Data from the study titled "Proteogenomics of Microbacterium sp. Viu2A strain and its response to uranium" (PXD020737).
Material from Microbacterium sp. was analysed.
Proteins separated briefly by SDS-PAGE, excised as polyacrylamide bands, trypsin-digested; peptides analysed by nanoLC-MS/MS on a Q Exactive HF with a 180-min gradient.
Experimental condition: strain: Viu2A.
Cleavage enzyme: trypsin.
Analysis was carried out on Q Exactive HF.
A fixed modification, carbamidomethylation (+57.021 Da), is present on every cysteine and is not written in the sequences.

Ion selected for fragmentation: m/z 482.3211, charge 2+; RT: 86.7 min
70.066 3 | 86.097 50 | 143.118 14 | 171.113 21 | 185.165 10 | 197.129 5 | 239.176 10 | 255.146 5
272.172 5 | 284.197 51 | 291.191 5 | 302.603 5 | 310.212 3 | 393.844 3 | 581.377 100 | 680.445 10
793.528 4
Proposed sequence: GLLVPVLPR [confident, 99%]
Mods: none
Calculated monoisotopic mass: 962.6277 Da
Explained intensity: 91%
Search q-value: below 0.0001
Identified fragments:
- y2, 272.17
- y5, 581.38
- y5++, 291.19
- y6, 680.45
- y7, 793.53
- b2, 171.11
- b3, 284.20
- y2-NH3, 255.15
- a2, 143.12
- internal-VP, 197.13
- internal-LVP, 310.21
- immonium P, 70.07
- immonium L/I, 86.10